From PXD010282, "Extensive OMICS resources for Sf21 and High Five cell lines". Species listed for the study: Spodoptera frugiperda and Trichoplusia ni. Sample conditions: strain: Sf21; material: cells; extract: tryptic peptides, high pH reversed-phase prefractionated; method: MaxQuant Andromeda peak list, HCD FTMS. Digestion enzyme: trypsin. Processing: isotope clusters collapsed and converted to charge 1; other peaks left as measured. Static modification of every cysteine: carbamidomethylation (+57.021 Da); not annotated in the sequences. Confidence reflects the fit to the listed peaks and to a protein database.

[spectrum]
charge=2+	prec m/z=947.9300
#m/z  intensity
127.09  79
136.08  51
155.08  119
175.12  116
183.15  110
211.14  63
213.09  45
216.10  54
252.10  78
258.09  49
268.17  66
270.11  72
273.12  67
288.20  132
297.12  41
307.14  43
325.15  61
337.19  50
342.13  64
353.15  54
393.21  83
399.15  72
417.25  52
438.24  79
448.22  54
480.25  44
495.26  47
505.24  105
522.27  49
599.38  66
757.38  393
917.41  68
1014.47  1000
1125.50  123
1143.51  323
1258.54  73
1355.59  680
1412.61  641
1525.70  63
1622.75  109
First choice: TNGPLGPDEPCPGGEELR
Chance of being right: 99%
Monoisotopic mass: 1893.8527 Da
Cleavages seen: 13 of 17
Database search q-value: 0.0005
Measured neutral mass: 1893.845 Da
Order taken from the database: T1-N2, P12-E15
Fragment matches: 1014.47 = y9 | 1355.59 = y12 | 1412.61 = y13 | 757.38 = y7 | 1143.51 = y10 | 288.20 = y2 | 1125.50 = y10-H2O | 155.08 = internal GP | 175.12 = y1 | 183.15 = internal PL-CO | 1622.75 = y15 | 127.09 = internal GP-CO | 1258.54 = y11 | 270.11 = internal GPD | 399.15 = internal GPDE | 917.41 = y8 | 273.12 = b3 | 268.17 = internal GPL | 342.13 = internal PDE | 1525.70 = y14 | 211.14 = internal PL | 216.10 = b2 | 353.15 = b4-NH3 | 417.25 = y3 | 258.09 = internal PC | 522.27 = b6-H2O | 213.09 = internal PD | 480.25 = internal PLGPD